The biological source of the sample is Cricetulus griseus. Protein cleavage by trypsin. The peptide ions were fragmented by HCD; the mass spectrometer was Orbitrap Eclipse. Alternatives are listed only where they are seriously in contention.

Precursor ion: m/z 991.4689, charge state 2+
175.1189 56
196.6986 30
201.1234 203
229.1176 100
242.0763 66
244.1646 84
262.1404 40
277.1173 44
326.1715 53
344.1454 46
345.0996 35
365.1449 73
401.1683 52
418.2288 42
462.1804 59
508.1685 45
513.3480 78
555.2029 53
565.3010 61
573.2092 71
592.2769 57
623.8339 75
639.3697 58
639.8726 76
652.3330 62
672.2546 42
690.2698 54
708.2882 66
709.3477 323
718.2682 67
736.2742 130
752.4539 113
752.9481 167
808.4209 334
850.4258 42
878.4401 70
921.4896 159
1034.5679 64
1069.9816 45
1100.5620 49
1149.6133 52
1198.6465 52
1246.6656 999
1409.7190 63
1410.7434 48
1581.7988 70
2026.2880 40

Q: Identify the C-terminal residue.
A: Lysine, i.e. K.

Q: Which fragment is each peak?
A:
mz,ion
262.1404,y2 +DK
418.2288,y4 +GV
565.3010,y5 +F
652.3330,y6 +S
709.3477,y7 +G
808.4209,y8 +V
921.4896,y9 +I
1034.5679,y10 +L
1149.6133,y11 +D
1246.6656,y12 +P
623.8339,y12^2
1409.7190,y13 +Y
1581.7988,y15 +N(+0.98)G
229.1176,b2 +DL
344.1454,b3 +D
401.1683,b4 +G
573.2092,b6 +N(+0.98)G
736.2742,b7 +Y
555.2029,b6-H2O
718.2682,b7-H2O
201.1234,a2
326.1715,internal PDL

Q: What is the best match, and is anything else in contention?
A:
1) DLDGN(+0.98)GYPDLIVGSFGVDK (prob. 95%)

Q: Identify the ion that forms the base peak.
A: The signal at m/z 1246.6656 is annotated y12: the last 12 residues (PDLIVGSFGVDK), charge 1+.

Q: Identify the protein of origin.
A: Integrin alpha-5 (Itga5, A0A061IJ01), residues 468 to 486; it is shared, with other genes numbering 2.

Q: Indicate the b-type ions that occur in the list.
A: b2, b3, b4, b6 and b7.

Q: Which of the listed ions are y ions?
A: y2, y4, y5, y6, y7, y8, y9, y10, y11, y12, y13 and y15.